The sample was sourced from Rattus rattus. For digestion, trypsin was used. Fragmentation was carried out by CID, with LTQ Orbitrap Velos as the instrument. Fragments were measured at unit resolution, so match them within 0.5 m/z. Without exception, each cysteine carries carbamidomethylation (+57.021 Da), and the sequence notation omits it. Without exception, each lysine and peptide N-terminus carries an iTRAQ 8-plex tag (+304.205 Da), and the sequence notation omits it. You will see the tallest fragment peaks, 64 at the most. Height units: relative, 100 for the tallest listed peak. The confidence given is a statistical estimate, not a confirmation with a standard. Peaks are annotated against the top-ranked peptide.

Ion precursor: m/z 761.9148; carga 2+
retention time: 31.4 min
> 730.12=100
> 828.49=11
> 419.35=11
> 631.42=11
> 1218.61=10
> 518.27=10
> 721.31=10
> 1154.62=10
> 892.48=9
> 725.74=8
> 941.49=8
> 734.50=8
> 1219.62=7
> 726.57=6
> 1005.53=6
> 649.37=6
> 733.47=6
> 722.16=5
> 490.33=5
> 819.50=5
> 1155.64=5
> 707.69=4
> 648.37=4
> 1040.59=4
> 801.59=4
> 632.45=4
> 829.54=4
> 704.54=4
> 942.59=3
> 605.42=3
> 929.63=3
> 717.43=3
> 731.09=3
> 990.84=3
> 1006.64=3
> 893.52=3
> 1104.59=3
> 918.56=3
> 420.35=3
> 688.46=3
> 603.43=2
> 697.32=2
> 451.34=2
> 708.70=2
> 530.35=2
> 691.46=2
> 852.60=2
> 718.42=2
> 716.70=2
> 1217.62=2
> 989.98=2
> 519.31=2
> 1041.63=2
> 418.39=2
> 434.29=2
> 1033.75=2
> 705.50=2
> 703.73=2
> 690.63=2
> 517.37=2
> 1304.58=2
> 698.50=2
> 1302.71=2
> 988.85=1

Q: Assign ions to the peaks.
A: 892.48 is y8, 1005.53 is y9, 1104.59 is y10, 419.35 is b1, 518.27 is b2, 631.42 is b3, 688.46 is b4, 801.59 is b5, 929.63 is b6, 490.33 is a2, 603.43 is a3, 420.35 is b1 iso1, 519.31 is b2 iso1, 632.45 is b3 iso1, 893.52 is y8 iso1, 1006.64 is y9 iso1

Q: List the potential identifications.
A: NVIGLQM(+15.99)GTNR (firm, 99%)

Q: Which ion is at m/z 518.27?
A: What appears at m/z 518.27 is b2, namely the first 2 residues (NV), charge 1+.

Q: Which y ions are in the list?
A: y8, y9 and y10.